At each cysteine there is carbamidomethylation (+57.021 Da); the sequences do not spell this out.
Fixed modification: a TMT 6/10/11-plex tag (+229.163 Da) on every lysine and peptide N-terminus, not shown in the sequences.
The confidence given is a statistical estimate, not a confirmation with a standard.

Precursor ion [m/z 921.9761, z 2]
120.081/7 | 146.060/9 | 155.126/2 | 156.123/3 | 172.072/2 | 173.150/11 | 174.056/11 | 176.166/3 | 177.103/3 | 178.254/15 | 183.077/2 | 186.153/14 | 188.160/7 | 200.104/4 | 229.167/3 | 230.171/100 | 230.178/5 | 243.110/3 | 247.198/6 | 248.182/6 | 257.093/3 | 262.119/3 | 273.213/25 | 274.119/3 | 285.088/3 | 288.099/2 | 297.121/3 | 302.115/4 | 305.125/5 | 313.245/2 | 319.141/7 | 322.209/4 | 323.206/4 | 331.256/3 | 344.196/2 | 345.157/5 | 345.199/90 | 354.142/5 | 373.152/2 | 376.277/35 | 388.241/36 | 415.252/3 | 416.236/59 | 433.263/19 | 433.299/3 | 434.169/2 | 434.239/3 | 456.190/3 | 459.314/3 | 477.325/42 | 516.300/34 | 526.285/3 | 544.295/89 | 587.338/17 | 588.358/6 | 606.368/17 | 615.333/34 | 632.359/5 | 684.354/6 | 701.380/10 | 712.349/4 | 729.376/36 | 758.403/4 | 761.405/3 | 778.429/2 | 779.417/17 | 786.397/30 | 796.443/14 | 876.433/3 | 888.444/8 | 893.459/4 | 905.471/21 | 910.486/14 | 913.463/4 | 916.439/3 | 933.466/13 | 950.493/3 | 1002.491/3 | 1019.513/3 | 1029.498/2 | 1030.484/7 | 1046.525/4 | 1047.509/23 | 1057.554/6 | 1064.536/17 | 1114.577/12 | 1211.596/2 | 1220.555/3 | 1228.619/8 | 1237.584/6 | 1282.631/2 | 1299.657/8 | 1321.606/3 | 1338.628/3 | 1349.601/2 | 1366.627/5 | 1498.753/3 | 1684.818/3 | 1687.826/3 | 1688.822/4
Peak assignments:
y1	376.277
y2	477.325
y3	606.368
y4	796.443
y5	910.486
y6	1057.554
y7	1114.577
y8	1228.619
y9	1299.657
y11	1498.753
b1	345.199
b2	416.236
b3	544.295
b4	615.333
b5	729.376
b6	786.397
b7	933.466
b8	1047.509
b9	1237.584
b10	1366.627
y2-H2O	459.314
y3-H2O	588.358
y4-H2O	778.429
y4-NH3	779.417
y5-NH3	893.459
y8-NH3	1211.596
y9-NH3	1282.631
b3-H2O	526.285
b5-NH3	712.349
b7-NH3	916.439
b8-H2O	1029.498
b8-NH3	1030.484
b9-NH3	1220.555
b10-NH3	1349.601
a2	388.241
a3	516.300
a4	587.338
a5	701.380
a6	758.403
a7	905.471
a8	1019.513
a10	1338.628
precursor-NH3^2+	913.463
int. NG	172.072
int. AQ	200.104
int. ANG	243.110
int. FN	262.119
int. NW(+3.99)	305.125
int. NGF	319.141
int. NW(+3.99)E	434.169
immonium F	120.081
intact tag	230.171
Suggested sequence: DAQANGFNW(+3.99)ETK, 90%
Mods: oxidation to kynurenine on W9
Theoretical neutral mass: 1841.9314 Da
Precursor mass error: +3.4 ppm
Intensity explained: 77%
Bonds covered: 11 of 11
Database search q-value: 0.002
From protein: Peptidoglycan-binding LysM (Dhaf_2242, B8FSR2)
Protein's organism: Desulfitobacterium hafniense

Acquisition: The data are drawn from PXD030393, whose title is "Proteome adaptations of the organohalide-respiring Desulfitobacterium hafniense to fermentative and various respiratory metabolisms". Sample: Desulfitobacterium hafniense DCB-2. Recorded for this sample: strain: DCB-2; material: cells; extract: OFF-Gel peptide fraction; fraction: 01. The protein sample was treated with trypsin for digestion. Mass spectrometer: Orbitrap Fusion Lumos. Fragmentation method: HCD.